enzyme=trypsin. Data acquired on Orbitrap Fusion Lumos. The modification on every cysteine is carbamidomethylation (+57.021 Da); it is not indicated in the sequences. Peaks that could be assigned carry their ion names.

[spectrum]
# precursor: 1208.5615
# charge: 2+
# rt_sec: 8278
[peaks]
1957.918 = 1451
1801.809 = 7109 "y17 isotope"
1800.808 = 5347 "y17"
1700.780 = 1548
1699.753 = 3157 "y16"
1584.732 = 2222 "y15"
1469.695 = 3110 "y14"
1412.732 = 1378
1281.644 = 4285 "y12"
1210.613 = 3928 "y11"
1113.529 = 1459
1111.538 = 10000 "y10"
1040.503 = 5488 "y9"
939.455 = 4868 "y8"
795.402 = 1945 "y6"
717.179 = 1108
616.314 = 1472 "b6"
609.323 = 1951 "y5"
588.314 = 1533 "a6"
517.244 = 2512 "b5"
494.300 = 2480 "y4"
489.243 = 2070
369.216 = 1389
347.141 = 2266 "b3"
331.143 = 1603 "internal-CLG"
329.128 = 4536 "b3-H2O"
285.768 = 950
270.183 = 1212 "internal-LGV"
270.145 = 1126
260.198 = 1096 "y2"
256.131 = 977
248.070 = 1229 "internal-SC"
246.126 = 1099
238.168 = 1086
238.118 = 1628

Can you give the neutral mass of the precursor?
Neutral mass: 2415.108 Da; formula: (m/z − 1.00728) × 2.

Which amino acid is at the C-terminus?
Lysine, written K.

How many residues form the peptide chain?
23 residues in total.

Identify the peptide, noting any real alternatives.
{"VSCLGVTDDGMAVATGSWDSFLK": 0.99}